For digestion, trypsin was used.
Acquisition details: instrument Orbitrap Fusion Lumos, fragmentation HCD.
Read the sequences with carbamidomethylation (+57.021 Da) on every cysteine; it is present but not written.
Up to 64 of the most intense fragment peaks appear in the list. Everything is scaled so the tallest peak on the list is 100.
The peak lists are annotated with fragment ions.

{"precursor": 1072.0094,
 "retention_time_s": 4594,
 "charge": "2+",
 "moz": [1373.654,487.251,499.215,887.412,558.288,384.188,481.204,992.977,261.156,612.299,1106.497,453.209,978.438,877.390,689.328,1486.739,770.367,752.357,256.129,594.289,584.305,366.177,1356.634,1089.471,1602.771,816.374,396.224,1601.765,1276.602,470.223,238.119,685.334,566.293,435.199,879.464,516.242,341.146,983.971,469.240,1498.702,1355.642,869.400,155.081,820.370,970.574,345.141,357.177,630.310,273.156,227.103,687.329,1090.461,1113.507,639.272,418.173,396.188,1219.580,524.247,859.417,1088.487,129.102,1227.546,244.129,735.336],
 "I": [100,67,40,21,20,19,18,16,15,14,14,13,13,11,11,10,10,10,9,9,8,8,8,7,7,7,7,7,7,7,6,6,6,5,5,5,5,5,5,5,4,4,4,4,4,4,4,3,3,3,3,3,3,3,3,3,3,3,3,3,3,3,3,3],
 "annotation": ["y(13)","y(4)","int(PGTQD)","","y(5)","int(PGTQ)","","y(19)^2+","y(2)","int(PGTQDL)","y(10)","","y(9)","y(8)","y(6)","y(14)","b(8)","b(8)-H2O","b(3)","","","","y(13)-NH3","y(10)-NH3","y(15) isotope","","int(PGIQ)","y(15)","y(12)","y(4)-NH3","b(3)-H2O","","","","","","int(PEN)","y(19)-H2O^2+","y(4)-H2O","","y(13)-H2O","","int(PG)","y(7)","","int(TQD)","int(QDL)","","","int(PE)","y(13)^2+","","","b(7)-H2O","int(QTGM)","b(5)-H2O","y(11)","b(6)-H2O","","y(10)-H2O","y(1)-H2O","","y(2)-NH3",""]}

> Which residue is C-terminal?
Lysine [K].

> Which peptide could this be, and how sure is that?
ASPGTQDLPGIQTGMMAPENK 0.99

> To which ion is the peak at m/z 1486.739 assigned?
m/z: 1486.739 | Ion: y(14) | Description: the last 14 residues (LPGIQTGMMAPENK), charge 1+

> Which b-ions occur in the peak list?
b3 and b8.

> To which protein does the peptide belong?
Centrosomal protein of 170 kDa (Cep170, Q6A065), residues 311 to 331.